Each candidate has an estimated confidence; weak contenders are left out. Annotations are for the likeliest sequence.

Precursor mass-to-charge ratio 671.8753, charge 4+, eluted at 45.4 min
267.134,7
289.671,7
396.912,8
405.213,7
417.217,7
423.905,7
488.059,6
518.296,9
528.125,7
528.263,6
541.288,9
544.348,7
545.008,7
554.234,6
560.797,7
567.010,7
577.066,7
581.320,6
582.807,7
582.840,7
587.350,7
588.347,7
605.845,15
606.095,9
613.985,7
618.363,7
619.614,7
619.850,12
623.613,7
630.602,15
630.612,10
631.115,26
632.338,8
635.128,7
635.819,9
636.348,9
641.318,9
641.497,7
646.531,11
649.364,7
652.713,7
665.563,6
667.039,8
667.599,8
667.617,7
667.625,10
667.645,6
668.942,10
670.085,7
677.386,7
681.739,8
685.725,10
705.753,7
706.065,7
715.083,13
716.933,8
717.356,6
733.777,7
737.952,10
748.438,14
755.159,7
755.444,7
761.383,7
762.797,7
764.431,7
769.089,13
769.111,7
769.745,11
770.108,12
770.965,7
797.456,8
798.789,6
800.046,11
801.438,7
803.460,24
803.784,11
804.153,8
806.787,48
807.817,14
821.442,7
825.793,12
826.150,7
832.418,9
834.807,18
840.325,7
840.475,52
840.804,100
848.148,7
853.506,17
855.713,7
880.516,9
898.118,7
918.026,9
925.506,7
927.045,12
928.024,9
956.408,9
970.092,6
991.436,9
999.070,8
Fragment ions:
m/z 840.804: b(22)+++ 13C
m/z 840.475: b(22)+++
m/z 806.787: b(21)+++
m/z 803.460: y(21)+++
m/z 853.506: y(15)++
m/z 769.089: b(20)+++
m/z 927.045: y(16)++
m/z 918.026: y(16)-H2O++
m/z 832.418: b(7)
m/z 518.296: b(4)
m/z 632.338: b(5)
m/z 405.213: b(3)
m/z 618.363: y(16)+++
m/z 761.383: b(6)
m/z 267.134: y(2)
m/z 667.617: precursor-NH3++++
Leading candidate: FEKINEAFDLLRSGKSIRTVLTF (confidence 0.90)
Mods: none
Calculated monoisotopic mass: 2683.4697 Da
Error: +0.9 ppm
Matched intensity: 32%
Bonds covered: 10 of 22
From protein: Alcohol dehydrogenase 1 (Adh1, P00329)
Location: 353-375
Protein's organism: Mus musculus
Measured neutral mass: 2683.472 Da

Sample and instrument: The biological source of the sample is Mus musculus. Conditions of this sample: material: liver; extract: endogenous peptide extract. Digestion enzyme: none used. Recorded on timsTOF HT.